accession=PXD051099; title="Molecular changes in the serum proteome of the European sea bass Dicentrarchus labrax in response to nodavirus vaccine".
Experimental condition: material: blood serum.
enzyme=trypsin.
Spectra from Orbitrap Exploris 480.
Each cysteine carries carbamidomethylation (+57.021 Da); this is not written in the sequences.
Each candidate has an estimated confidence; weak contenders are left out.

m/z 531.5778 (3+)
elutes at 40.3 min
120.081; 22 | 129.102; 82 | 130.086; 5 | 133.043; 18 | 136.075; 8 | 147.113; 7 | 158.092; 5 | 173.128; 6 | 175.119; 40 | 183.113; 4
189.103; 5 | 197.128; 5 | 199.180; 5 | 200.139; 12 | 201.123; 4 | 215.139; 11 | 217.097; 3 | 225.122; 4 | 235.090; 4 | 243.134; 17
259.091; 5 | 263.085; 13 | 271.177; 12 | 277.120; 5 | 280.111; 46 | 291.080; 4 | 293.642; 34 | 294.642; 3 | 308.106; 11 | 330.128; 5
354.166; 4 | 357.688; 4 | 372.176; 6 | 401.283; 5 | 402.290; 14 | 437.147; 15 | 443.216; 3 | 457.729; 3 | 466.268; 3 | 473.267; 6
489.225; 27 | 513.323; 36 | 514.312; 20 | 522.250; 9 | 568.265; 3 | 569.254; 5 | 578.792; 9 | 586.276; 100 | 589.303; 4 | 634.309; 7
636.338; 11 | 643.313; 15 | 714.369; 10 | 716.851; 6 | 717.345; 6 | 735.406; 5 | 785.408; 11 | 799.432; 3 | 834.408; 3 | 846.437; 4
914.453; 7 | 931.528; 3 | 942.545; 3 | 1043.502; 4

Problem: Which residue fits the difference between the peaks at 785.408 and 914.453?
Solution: The two peaks differ by 129.045; this matches glutamate (E), residue mass 129.043.

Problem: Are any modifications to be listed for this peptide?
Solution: No.

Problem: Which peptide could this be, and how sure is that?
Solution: CFELEEAKPPGCR
Confidence: 99%
Other contenders: none

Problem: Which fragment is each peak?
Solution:
586.28  y5
280.11  a2
175.12  y1
293.64  y5²⁺
489.23  y4
120.08  Imm-F
133.04  a1
243.13  internal EL
643.31  y11²⁺
437.15  b3
200.14  internal AK
215.14  internal EL-CO
308.11  b2
785.41  y7
714.37  y6
578.79  y10²⁺
522.25  y9²⁺
634.31  y11-H2O²⁺
914.45  y8
372.18  internal ELE
716.85  y12²⁺
277.12  internal FE
569.25  y5-NH3
259.09  internal EE
158.09  y1-NH3
330.13  internal EEA
225.12  internal EL-H2O
357.69  y6²⁺
1043.50  y9
354.17  internal ELE-H2O
457.73  y8²⁺
443.22  internal LEEA

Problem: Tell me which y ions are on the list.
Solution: y1, y4, y5, y6, y7, y8, y9, y10, y11 and y12.

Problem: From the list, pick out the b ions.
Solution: b2 and b3.